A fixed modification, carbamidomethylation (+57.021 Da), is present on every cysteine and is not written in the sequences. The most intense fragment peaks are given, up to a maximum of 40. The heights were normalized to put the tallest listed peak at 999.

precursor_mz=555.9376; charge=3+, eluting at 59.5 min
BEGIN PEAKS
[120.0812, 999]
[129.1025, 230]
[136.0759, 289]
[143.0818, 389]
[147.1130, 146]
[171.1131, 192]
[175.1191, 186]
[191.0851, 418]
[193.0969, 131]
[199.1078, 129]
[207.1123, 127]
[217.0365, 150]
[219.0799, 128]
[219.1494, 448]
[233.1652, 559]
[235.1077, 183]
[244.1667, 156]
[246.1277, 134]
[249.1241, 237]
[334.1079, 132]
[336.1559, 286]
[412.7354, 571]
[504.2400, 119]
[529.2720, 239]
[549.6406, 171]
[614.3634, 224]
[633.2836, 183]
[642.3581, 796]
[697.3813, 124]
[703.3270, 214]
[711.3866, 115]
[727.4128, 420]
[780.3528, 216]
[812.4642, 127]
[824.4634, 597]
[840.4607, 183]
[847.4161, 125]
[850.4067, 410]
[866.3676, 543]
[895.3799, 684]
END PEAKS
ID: IFSGGEDLDQEEKAK, tentative
Identified fragments:
imm F: 120.0812
y1-H2O: 129.1025
y1: 147.1130
a2: 233.1652
y9-H2O++: 529.2720
y13++: 703.3270
y7: 847.4161
Likely interfering peptide: SRTPSLPTPPTREPK/3 at m/z 555.31, with y2 244.1667, b6 642.3581, y6 727.4128, y7 824.4634, b8 840.4607

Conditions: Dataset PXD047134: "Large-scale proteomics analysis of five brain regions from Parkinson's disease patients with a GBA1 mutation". The sample material stems from Homo sapiens. Peptides were produced with trypsin as the protease. Recorded with HCD fragmentation (instrument: Q Exactive HF).